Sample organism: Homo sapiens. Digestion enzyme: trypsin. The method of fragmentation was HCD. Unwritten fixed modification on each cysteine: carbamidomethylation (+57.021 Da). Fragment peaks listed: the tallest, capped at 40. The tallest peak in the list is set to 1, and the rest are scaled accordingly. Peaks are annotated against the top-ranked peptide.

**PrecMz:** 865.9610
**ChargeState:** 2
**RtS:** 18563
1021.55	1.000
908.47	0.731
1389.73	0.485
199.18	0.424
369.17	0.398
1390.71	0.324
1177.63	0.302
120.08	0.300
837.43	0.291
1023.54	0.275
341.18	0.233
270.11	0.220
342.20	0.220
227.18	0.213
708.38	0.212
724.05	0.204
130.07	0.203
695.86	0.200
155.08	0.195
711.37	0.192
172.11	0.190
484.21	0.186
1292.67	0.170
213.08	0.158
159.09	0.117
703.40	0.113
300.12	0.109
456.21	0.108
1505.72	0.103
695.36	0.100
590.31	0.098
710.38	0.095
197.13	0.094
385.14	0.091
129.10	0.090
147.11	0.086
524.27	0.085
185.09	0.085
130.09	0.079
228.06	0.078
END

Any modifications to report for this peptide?
No, none to report.

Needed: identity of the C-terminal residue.
That is arginine (R).

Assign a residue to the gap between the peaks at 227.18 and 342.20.
The gap is 115.02, which matches aspartate (D), residue mass 115.03.

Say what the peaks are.
1021.55 y9+
908.47 y8+
1389.73 y13+
199.18 a2+
369.17 int. PDGV
1177.63 y11+
120.08 imm F
837.43 y7+
1023.54 b10+
270.11 int. PDG
342.20 b3+
227.18 b2+
708.38 y6+
1292.67 y12+
213.08 int. DP
695.36 y13++
710.38 b7+
385.14 int. DPDG
524.27 y4+
185.09 int. DP-CO

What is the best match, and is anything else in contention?
ILDPDGVLAEALAMFR, very strong, 99%

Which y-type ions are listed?
y4, y6, y7, y8, y9, y11, y12 and y13.

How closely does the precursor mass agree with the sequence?
From the calculated m/z, 865.9609, an error of +0.1 ppm follows.

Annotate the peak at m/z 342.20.
Assignment for m/z 342.20: b3+, i.e. the first 3 residues (ILD), charge 1+.